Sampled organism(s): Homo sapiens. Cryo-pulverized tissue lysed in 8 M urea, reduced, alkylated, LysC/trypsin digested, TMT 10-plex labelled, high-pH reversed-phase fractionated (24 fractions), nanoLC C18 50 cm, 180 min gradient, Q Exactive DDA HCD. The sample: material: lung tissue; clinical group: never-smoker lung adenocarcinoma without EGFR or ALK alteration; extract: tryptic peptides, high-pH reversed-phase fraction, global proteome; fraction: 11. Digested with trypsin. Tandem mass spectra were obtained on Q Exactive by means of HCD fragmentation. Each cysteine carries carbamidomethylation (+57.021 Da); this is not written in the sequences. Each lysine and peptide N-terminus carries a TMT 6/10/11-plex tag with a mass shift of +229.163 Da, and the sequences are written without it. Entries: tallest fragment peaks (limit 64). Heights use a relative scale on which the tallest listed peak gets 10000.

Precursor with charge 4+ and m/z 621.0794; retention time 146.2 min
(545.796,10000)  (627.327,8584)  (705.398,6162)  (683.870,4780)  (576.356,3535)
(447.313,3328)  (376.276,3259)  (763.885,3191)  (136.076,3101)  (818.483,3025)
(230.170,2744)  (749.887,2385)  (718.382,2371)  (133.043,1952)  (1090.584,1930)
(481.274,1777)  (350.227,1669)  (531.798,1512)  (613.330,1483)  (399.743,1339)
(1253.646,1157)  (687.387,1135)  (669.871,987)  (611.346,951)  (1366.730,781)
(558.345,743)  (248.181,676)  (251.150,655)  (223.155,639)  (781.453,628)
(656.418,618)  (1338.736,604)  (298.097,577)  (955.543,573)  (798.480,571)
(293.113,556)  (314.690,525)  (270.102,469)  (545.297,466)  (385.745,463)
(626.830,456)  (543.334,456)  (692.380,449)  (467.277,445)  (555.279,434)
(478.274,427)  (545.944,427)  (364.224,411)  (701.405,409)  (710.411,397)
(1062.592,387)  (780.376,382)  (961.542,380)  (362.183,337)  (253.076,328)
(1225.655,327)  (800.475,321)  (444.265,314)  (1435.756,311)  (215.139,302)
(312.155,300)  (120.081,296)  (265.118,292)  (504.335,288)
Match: RQNVAYEYLCHLEEAK, very strong
Precursor error: -0.1 ppm | Cleavages seen: 13 of 15 | Protein match: Ras GTPase-activating-like protein IQGAP1 (IQGAP1, P46940) | Residues whose order the peaks leave open: R1-N3
Annotation: 376.276 (y1 +K), 447.313 (y2 +A), 576.356 (y3 +E), 705.398 (y4 +E), 818.483 (y5 +L), 955.543 (y6 +H), 478.274 (y6++), 314.690 (b3++ +RQN), 364.224 (b4++ +V), 798.480 (b5 +A), 399.743 (b5++), 961.542 (b6 +Y), 481.274 (b6++), 1090.584 (b7 +E), 545.796 (b7++), 1253.646 (b8 +Y), 627.327 (b8++), 1366.730 (b9 +L), 683.870 (b9++), 763.885 (b10++ +C), 555.279 (b11+++ +H), 558.345 (y3-H2O), 687.387 (y4-H2O), 800.475 (y5-H2O), 611.346 (b3-NH3), 710.411 (b4-NH3), 781.453 (b5-NH3), 1062.592 (a7), 1225.655 (a8), 1338.736 (a9), 223.155 (internal-HL-CO), 251.150 (internal-HL), 265.118 (internal-YE-CO), 270.102 (internal-CH-CO), 293.113 (internal-YE), 298.097 (internal-CH), 133.043 (C(cam) immonium), 136.076 (Y immonium), 230.170 (whole tag)